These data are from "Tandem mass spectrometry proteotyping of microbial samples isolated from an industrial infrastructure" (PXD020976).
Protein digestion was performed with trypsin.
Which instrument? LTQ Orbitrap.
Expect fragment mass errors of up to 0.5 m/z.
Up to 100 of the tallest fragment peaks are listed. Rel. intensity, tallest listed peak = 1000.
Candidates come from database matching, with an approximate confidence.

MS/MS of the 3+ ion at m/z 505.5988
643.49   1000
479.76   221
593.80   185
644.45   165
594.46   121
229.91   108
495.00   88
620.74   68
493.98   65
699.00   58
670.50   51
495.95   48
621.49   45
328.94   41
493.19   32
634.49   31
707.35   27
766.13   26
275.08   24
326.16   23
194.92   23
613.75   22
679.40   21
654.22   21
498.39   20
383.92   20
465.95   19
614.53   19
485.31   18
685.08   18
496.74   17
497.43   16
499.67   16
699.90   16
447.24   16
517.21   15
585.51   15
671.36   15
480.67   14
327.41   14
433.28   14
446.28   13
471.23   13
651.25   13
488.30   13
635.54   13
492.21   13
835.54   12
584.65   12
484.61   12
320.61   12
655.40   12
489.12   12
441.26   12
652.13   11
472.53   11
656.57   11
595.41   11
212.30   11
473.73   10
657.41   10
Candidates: {"TQVYGTVDYNKVK": "99%"}
Modifications: none
Molecular formula: C68H107N17O22
Explained intensity: 46%
Bonds covered: 4 of 12
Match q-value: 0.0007
Precursor neutral mass: 1513.775 Da
Stretches of unproven order: Y4-V7, D8-K13
Annotated peaks: y6 (766.13), y10^2+ (593.80), y11^2+ (643.49), y12^2+ (707.35), b2 (229.91), b3 (328.94)